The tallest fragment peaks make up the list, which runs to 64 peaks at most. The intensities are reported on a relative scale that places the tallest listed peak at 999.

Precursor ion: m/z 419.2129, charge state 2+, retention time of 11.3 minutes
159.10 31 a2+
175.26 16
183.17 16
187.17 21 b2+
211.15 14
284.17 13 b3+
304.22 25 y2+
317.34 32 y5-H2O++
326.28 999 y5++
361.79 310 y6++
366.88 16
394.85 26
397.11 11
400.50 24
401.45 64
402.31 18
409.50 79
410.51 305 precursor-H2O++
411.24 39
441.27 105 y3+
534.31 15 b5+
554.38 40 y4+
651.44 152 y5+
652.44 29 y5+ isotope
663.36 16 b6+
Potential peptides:
  DAPLHER (confident, 99%)
Chemical formula: C35H56N12O12; Share of listed intensity explained: 87%; Bond coverage: 6 of 6; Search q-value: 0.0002

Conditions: Sample origin: Haloferax volcanii. Experimental condition: strain: H66; genotype: wild type; material: cells; extract: cytosolic fraction; medium: Hv-Ca medium with uracil; time: exponential phase (OD650 0.6-0.74). Protease for the digest: trypsin. Mass spectrometer: LTQ Orbitrap Velos. Fragmentation method: CID. Low-resolution MS/MS; allow 0.5 m/z on fragment masses.